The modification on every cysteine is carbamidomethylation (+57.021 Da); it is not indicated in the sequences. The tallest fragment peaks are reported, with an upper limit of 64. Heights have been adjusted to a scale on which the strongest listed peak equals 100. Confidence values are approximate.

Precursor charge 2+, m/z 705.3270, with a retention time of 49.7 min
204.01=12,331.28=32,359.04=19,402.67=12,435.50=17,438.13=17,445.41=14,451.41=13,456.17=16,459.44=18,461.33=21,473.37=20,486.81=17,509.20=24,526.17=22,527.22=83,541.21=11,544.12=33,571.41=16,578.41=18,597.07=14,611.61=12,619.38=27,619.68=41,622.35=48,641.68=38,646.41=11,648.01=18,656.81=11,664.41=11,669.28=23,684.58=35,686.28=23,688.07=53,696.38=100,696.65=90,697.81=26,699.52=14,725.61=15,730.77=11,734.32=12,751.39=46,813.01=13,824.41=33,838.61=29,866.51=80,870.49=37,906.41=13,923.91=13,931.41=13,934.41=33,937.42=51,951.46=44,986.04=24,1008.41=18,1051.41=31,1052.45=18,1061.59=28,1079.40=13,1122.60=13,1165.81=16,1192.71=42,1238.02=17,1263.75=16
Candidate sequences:
#1 ATDANADEYGAIAK, 0.99
Monoisotopic mass: 1408.6470 Da
Mass error: -5.4 ppm
Matched intensity: 47%
Bonds covered: 11 of 13
Taxon: Desulfonema magnum
Observed mass: 1408.639 Da
Order not fixed by the main ion series: A1-T2, A13-K14
Explained peaks: 331.28: y3, 459.44: y5, 622.35: y6, 751.39: y7, 866.51: y8, 937.42: y9, 1051.41: y10, 1122.60: y11, 619.68: y12^2, 359.04: b4, 473.37: b5, 544.12: b6, 951.46: b9, 1008.41: b10, 1079.40: b11, 1192.71: b12, 734.32: y7-17, 456.17: b5-17, 527.22: b6-17, 526.17: b6-18 or y10^2, 696.38: precursor-18^2, 1052.45: y10 13C

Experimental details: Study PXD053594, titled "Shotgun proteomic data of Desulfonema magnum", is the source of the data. organism=Desulfonema magnum str. Montpellier. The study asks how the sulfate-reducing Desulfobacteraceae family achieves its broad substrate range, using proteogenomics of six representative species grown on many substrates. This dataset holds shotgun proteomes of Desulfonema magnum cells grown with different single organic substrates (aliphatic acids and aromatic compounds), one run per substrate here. Cell pellets lysed in urea/thiourea buffer, reduced, alkylated, in-solution trypsin digest (1 µg); nanoLC trap-column with 25 cm C18 column, 240 min gradient; captive spray ESI, amaZon speed ETD ion trap, positive mode, top-20 MS/MS. Recorded for this sample: material: cells; medium: fumarate; extract: whole-cell lysate, in-solution tryptic digest (shotgun). Digestion enzyme: trypsin. Measurements were performed with Bruker Daltonics amaZon series as the instrument. Fragments were measured at unit resolution, so match them within 0.5 m/z.